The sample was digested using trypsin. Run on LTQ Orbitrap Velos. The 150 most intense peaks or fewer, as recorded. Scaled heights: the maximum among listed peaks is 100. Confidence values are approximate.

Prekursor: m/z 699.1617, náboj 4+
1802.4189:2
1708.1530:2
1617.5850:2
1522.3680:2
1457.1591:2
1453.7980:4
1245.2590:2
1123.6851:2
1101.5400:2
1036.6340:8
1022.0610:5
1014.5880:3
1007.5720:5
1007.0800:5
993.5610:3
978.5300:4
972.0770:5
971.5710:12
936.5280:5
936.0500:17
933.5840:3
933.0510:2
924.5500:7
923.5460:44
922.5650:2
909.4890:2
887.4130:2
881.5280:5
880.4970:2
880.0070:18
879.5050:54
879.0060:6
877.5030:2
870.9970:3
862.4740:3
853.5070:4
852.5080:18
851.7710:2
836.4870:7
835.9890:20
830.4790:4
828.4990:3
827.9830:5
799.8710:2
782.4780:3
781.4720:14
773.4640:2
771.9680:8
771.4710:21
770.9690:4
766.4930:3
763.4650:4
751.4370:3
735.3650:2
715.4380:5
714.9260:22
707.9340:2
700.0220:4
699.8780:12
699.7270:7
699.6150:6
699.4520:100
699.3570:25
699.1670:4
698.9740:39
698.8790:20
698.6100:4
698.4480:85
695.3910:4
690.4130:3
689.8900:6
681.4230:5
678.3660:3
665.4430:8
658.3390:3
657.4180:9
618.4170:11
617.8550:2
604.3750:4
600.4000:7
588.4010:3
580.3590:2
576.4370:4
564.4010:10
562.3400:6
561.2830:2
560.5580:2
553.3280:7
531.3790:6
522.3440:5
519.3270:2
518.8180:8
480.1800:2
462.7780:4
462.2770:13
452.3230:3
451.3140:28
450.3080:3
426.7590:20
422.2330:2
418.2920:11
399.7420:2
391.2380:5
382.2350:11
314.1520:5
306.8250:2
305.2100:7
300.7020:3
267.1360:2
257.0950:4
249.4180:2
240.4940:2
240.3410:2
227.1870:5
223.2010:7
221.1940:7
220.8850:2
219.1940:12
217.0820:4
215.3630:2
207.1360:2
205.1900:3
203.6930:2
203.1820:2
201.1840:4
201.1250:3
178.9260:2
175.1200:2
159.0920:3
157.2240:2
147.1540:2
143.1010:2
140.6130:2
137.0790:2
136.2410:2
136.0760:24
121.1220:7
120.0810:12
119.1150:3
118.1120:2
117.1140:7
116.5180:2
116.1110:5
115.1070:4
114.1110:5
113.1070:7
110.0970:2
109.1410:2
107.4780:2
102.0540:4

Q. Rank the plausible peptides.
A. (+304.21)-ILSYAALSELDK(+304.21)DTTLK(+304.21) (prob. 99%)

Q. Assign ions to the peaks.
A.
102.05,imm(E)
113.11,reporter ion
114.11,reporter ion
115.11,reporter ion
116.11,reporter ion
117.11,reporter ion
118.11,reporter ion
119.12,reporter ion
121.12,reporter ion
136.08,imm(Y)
137.08,imm(Y) iso1
217.08,internal SE
305.21,whole tag
418.29,b1
451.31,y1
531.38,b2
564.40,y2
600.40,b3-H2O
618.42,b3
657.42,y6^2
665.44,y3
699.17,parent^4
714.93,y7^2
763.47,b4-H2O
766.49,y4
771.47,y8^2
771.97,y8^2 iso1
781.47,b4
782.48,b4 iso1
835.99,y9^2
836.49,y9^2 iso1
852.51,b5
853.51,b5 iso1
871.00,y10-NH3^2
879.51,y10^2
880.01,y10^2 iso1
881.53,y5
923.55,b6
924.55,b6 iso1
936.05,y11^2
971.57,y12^2
972.08,y12^2 iso1
1007.08,y13^2
1014.59,b13^2
1036.63,b7
1123.69,b8